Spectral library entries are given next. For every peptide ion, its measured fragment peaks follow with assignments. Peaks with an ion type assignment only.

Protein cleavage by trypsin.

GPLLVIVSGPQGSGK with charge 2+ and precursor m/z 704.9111
127.086 (130) (a2)
129.102 (999) (y1-H2O)
268.166 (326) (b3)
381.251 (151) (b4)
452.325 (151) (a5)
480.319 (141) (b5)
573.301 (195) (y6)
717.353 (438) (y8)
816.422 (472) (y9)
929.508 (668) (y10)
1028.574 (478) (y11)
1141.663 (142) (y12)
Estimated probability: 99%

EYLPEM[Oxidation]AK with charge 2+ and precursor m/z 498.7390
102.055 (43) (a1)
136.076 (173) (immonium Y)
199.108 (25) (int. PE-CO)
218.150 (21) (y2)
227.103 (60) (int. PE)
265.119 (621) (a2)
275.103 (104) (b2-H2O)
293.114 (236) (b2)
296.144 (340) (y5++)
301.187 (74) (y3-CH4SO)
365.186 (134) (y3)
374.138 (120) (int. PEM[Oxidation])
430.230 (42) (y4-CH4SO)
494.229 (109) (y4)
527.283 (575) (y5-CH4SO)
591.281 (999) (y5)
640.367 (145) (y6-CH4SO)
704.364 (198) (y6)
Estimated probability: 99%

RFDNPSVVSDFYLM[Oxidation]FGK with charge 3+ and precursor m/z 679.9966
120.081 (999) (immonium F)
129.101 (515) (y1-H2O)
136.075 (307) (immonium Y)
419.203 (148) (b3)
498.241 (291) (y4)
533.247 (733) (b4)
562.261 (182) (y9++)
674.315 (160) (p-NH3+++)
699.323 (677) (b6-H2O)
717.328 (573) (b6)
774.387 (265) (y6)
788.403 (706) (a7)
816.400 (980) (b7)
887.476 (178) (a8)
915.465 (234) (b8)
921.452 (212) (y7)
972.485 (155) (y8-CH4SO)
1036.478 (170) (y8)
1059.517 (256) (y9-CH4SO)
1117.518 (259) (b10)
1123.508 (388) (y9)
1158.580 (157) (y10-CH4SO)
1222.584 (205) (y10)
Estimated probability: 99%

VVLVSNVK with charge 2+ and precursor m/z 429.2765
129.102 (173) (y1-H2O)
171.148 (875) (a2)
199.144 (342) (b2)
202.083 (61) (int. SN)
213.159 (88) (int. VL)
246.182 (40) (y2)
301.151 (74) (int. VSN)
312.229 (40) (b3)
343.199 (28) (y3-NH3)
400.217 (31) (int. VSNV)
414.234 (75) (int. LVSN)
447.257 (277) (y4)
546.325 (305) (y5)
659.411 (999) (y6)
758.478 (167) (y7)
Estimated probability: 99%

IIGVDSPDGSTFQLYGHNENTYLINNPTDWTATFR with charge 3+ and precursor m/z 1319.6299
129.103 (197) (int. GV-CO)
157.098 (61) (int. GV)
199.181 (685) (a2)
227.175 (361) (b2)
272.124 (69) (int. GVD)
284.197 (495) (b3)
322.187 (51) (y2)
359.157 (65) (int. GVDS)
383.267 (63) (b4)
385.208 (104) (int. IGVD)
423.236 (82) (y3)
494.273 (103) (y4)
498.292 (85) (b5)
585.329 (50) (b6)
595.323 (148) (y5)
781.401 (515) (y6)
896.428 (127) (y7)
997.473 (102) (y8)
1042.496 (58) (b11)
1076.509 (61) (y9-H2O)
1094.526 (999) (y9)
1191.550 (79) (y10-NH3)
1208.571 (382) (y10)
1305.581 (82) (y11-NH3)
1322.613 (715) (y11)
1435.698 (309) (y12)
1548.782 (173) (y13)
1711.859 (52) (y14)
2391.100 (62) (b22-H2O)
2527.158 (127) (y21)
2750.281 (98) (y23-H2O)
3354.548 (142) (y29-H2O)
3441.582 (72) (y30-H2O)
3556.621 (60) (y31-H2O)
Estimated probability: 99%